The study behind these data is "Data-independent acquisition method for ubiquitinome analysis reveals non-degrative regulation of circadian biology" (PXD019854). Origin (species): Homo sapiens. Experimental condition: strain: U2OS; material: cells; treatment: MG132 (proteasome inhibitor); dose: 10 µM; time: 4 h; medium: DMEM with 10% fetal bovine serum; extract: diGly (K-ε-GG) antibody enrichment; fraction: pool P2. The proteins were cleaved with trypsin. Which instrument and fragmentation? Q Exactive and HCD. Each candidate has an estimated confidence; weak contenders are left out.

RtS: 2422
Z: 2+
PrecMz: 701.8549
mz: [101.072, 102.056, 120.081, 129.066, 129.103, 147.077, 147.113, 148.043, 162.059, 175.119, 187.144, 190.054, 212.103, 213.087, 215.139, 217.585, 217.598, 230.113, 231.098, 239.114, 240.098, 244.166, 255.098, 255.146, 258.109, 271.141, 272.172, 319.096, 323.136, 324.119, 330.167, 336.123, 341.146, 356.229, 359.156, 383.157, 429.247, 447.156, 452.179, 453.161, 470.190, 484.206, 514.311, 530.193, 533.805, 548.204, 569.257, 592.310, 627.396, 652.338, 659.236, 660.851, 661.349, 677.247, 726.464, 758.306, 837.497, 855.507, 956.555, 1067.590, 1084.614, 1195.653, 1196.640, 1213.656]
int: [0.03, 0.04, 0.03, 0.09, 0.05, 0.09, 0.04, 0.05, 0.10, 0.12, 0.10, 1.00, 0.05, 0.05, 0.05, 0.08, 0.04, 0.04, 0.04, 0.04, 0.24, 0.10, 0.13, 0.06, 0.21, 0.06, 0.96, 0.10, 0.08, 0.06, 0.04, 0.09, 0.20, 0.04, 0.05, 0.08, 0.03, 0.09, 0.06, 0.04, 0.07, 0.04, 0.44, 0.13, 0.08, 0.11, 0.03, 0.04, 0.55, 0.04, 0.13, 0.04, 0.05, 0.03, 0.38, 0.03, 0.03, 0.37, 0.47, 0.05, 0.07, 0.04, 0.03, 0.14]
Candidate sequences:
1. (+42.01)-M(+15.99)EQTEVLK(+114.04)PR (firm, 99%)
Modified residues: acetylation on the N-terminus, oxidation on M1 and a diglycine remnant of ubiquitin on K8; Molecular formula: C58H99N17O21S; Precursor mass error: +2.2 ppm; Intensity explained: 83%
Matched peaks: immonium Q (101.072); immonium E (102.056); a1 (162.059); y1 (175.119); b1 (190.054); int. QT-H2O (212.103); int. TE-H2O (213.087); int. QT (230.113); int. TE (231.098); int. EQ-H2O (240.098); b2-CH4SO (255.098); y2-NH3 (255.146); int. EQ (258.109); y2 (272.172); b2 (319.096); int. TEV (330.167); int. EQT-H2O (341.146); int. LK(+114.04) (356.229); int. EQT (359.156); b3-CH4SO (383.157); b3 (447.156); b4-CH4SO (484.206); y3 (514.311); b4-H2O (530.193); y8-H2O^2 (533.805); b4 (548.204); y4 (627.396); b5-H2O (659.236); b5 (677.247); y5 (726.464); b6-H2O (758.306); y6-H2O (837.497); y6 (855.507); y7 (956.555); y8-NH3 (1067.590); y8 (1084.614); y9-H2O (1195.653); y9-NH3 (1196.640); y9 (1213.656)